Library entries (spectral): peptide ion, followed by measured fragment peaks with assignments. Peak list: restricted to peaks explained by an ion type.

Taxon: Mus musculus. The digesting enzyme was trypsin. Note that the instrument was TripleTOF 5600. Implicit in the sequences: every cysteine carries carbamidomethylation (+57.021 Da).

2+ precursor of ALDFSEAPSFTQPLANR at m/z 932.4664
300.16 12 b3
570.33 56 y5
645.30 11 b6-H2O
663.31 16 b6
698.39 20 y6
706.34 12 a7
716.33 16 b7-H2O
734.34 42 b7
799.45 16 y7
1130.59 100 y10
1201.64 41 y11
1330.68 25 y12
1417.76 23 y13
Conf.: 0.99

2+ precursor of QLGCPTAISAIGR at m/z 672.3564
299.17 16 b3
441.19 15 b4-H2O
459.20 20 b4
616.38 21 y6
687.42 15 y7
711.32 24 b7-NH3
788.48 13 y8
824.41 32 b8-NH3
885.51 100 y9
1102.58 57 y11
Conf.: 0.99